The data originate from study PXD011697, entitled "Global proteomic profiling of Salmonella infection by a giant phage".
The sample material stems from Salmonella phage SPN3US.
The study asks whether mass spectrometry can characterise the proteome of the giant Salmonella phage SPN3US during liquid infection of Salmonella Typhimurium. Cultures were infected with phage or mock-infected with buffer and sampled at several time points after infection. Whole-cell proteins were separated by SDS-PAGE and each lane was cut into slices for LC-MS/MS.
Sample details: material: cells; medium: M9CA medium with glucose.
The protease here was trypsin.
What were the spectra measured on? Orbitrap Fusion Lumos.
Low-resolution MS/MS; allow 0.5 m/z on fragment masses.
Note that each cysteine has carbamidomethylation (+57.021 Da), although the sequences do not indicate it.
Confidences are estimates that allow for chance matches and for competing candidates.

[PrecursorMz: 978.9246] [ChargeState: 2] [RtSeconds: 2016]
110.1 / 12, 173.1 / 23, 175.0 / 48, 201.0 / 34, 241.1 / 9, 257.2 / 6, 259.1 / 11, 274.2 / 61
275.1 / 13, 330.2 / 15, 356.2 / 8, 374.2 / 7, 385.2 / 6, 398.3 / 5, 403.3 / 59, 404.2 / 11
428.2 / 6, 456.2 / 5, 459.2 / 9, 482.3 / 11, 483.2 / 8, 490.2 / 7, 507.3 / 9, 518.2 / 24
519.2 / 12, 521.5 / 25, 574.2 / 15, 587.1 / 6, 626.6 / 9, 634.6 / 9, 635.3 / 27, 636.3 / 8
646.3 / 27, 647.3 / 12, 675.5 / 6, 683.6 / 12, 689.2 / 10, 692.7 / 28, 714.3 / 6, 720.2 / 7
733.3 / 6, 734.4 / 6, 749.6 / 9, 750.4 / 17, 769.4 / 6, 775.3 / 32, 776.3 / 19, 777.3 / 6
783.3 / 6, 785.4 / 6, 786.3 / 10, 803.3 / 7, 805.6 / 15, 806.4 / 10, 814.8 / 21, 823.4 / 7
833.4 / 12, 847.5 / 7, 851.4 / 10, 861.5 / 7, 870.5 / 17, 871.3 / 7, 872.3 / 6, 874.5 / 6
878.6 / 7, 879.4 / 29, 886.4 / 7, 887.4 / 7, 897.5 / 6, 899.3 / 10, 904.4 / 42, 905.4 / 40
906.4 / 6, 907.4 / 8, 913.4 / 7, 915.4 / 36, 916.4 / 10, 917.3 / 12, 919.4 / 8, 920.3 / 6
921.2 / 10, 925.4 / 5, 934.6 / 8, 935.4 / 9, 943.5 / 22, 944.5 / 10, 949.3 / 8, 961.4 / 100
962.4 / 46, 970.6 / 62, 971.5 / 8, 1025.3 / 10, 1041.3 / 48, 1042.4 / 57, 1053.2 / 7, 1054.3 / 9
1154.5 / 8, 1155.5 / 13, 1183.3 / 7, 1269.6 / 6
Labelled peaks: y1 +R 175.0 | y2 +V 274.2 | y3 +E 403.3 | y4 +D 518.2 | y5 +K 646.3 | y6 +E 775.3 | y7 +E 904.4 | y8 +H 1041.3 | y9 +L 1154.5 | y15²⁺ 943.5 | b2 +AE 201.0 | b3 +E 330.2 | b4 +E 459.2 | b5 +D 574.2 | b6 +D 689.2 | b7 +N 803.3 | b9 +LH 1053.2 | y2-NH3 257.2 | y3-H2O 385.2 | y7-H2O 886.4 | b7-H2O 785.4 | b8-NH3 899.3 | a2 173.1 | imm H 110.1 | y3 M+1 404.2 | y5 M+1 647.3 | y6 M+1 776.3
Peptide matches:
* AEEEDDNLHEEKDEVR (prob. 0.99)
Chemical formula: C78H121N23O36
Mass error: +0.1 ppm
Bond coverage: 15 of 15
Order not shown by the fragments: none